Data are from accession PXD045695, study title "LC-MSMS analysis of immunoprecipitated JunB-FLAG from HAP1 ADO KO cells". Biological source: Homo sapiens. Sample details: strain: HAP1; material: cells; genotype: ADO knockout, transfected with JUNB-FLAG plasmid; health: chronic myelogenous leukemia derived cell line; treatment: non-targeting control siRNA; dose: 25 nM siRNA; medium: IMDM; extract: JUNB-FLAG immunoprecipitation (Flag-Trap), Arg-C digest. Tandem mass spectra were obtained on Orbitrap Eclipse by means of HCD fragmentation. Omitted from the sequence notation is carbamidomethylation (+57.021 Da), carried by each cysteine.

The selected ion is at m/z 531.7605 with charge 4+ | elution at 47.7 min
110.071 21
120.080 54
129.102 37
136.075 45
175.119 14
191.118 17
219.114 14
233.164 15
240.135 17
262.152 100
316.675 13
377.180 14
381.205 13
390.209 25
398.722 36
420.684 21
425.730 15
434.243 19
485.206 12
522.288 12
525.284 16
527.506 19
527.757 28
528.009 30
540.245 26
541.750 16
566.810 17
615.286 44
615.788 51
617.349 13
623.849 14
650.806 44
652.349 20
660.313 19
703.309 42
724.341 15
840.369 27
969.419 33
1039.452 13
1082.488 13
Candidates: {"KQKEYFAFIEHYYDSR": 0.99}
Elemental formula: C100H138N24O28 | Calculated monoisotopic mass: 2123.0112 Da | Error: +0.8 ppm | Backbone bonds with an ion: 11 of 15 | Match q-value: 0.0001 | Precursor neutral mass: 2123.013 Da | Residues the ladder does not order: K1-Y5
Identified fragments: y2 at 262.152; b2-H2O^2 at 120.080; y9^2 13C at 615.788; Imm-Y at 136.075; y9^2 at 615.286; y10^2 at 650.806; y5 at 703.309; y7 at 969.419; prec-NH3^4 13C2 at 528.009; prec-NH3^4 13C at 527.757; y6 at 840.369; y4 at 540.245; y6^2 at 420.684; Imm-H at 110.071; prec-NH3^4 at 527.506; b2-NH3 at 240.135; internal FA-CO at 191.118; y8^2 at 541.750; y11^2 at 724.341; internal FA at 219.114; y1 at 175.119; y3 at 377.180; y8 at 1082.488; y7^2 at 485.206